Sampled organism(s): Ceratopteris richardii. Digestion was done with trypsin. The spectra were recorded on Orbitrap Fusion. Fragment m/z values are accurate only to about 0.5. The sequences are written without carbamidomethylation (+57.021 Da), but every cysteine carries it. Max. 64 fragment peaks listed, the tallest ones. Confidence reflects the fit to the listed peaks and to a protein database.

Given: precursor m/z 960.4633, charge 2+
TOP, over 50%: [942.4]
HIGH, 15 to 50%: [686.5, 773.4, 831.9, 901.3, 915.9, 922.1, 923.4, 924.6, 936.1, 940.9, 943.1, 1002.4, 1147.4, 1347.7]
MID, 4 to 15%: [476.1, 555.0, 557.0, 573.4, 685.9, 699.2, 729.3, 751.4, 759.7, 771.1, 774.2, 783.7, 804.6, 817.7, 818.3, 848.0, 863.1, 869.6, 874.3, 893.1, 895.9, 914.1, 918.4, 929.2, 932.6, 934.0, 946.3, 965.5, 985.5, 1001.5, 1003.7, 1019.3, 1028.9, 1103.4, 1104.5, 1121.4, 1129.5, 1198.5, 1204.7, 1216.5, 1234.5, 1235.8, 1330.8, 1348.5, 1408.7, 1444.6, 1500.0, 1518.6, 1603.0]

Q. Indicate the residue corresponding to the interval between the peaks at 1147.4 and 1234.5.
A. Peak-to-peak difference 87.1; matches serine (S), residue mass 87.0.

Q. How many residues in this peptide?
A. Number of residues: 20.

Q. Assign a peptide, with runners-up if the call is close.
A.
1) ATETAVEDTTGASPLASNGK - 99%

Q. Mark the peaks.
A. y8 = 773.4 | b12 = 1147.4 | y10 = 901.3 | y11 = 1002.4 | y14 = 1347.7 | y7 = 686.5 | b13 = 1234.5 | y8 M+1 = 774.2 | b13-H2O = 1216.5 | b9 = 918.4 | b15 = 1444.6 | b10-H2O = 1001.5 | y11-NH3 = 985.5 | y14 M+1 = 1348.5 | y5 = 476.1 | b12-H2O = 1129.5 | b6 = 573.4 | y12 = 1103.4 | b10 = 1019.3

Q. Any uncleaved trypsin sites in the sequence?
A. None were missed.

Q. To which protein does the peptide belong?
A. Amine oxidase domain-containing protein (KP509_30G068700, A0A8T2R5S4), residues 70 to 89.

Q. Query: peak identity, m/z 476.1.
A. Peak at m/z 476.1, assigned y5: the last 5 residues (ASNGK), charge 1+.